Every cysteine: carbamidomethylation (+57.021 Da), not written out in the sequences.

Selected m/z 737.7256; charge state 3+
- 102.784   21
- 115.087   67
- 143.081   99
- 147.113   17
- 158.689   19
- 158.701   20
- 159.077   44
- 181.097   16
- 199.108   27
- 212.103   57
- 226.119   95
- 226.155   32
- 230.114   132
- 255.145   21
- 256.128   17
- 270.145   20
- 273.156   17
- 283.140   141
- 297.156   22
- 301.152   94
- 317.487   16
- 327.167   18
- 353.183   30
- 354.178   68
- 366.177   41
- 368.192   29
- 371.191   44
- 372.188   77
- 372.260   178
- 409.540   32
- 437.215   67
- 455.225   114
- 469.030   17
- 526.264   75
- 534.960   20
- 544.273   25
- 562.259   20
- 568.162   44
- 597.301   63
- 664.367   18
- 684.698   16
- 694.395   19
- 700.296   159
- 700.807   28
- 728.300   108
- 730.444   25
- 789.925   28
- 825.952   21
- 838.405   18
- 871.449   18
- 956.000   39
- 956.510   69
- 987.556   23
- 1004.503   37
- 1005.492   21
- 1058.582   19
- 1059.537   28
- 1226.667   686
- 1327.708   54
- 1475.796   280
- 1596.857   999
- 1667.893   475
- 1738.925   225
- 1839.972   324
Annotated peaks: 147.11 y_1 +K; 372.26 y_3 +PK; 730.44 y_7; 987.56 y_9 +QE; 1058.58 y_10 +A; 1226.67 y_12 +PA; 1327.71 y_13 +T; 664.37 y_13^2; 1596.86 y_16 +PTA; 1667.89 y_17 +A; 1738.93 y_18 +A; 1839.97 y_19 +T; 956.00 y_20^2 +A; 143.08 b_2 +AA; 230.11 b_3 +S; 301.15 b_4 +A; 372.19 b_5 +A; 544.27 b_7 +TA; 789.93 y_16-H2O^2; 212.10 b_3-H2O; 283.14 b_4-H2O; 354.18 b_5-H2O; 455.23 b_6-H2O; 526.26 b_7-H2O; 597.30 b_8-H2O; 115.09 a_2; 273.16 a_4; 159.08 int(AS); 181.10 int(PT-H2O); 199.11 int(PT); 226.16 int(PK); 270.15 int(APT); 368.19 int(PAAQ); 371.19 int(PTAT); 956.51 y_20^2 M+1
Rank 1: AASAATAAPTATPAAQESGTIPKK (99%)
Mods: none
Molecular formula: C94H159N27O34
Calculated monoisotopic mass: 2210.1543 Da
Mass error: +0.3 ppm
Explained intensity: 78%
Bonds covered: 14 of 23
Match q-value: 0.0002
Protein: Alkyldihydroxyacetonephosphate synthase, peroxisomal (AGPS, O00116)
Residues: 63-86
Neutral mass: 2210.155 Da
Stretches of unproven order: P9-A11, P13-A14, Q16-E17, S18-I21, P22-K23

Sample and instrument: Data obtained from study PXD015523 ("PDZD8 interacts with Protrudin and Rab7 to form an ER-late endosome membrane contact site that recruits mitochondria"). The sample was obtained from Homo sapiens. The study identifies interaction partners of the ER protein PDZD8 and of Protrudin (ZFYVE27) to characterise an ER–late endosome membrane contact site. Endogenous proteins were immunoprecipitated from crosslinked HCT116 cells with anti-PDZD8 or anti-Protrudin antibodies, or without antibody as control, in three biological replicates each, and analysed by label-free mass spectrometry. DSP-crosslinked HCT116 lysates; antibody pull-down on protein G magnetic beads, on-column trypsin digestion, C18 StageTips; 50 cm PepMap column, 140 min gradient, Q Exactive Plus, data-dependent top-10 HCD; MaxQuant/Andromeda peak lists. Experimental condition: strain: HCT116; material: cells; treatment: DSP crosslinking; extract: immunoprecipitation, on-bead tryptic digest. enzyme=trypsin. Instrument of acquisition: Q Exactive Plus. Fragment m/z values are singly charged equivalents where a charge could be assigned, and as recorded otherwise.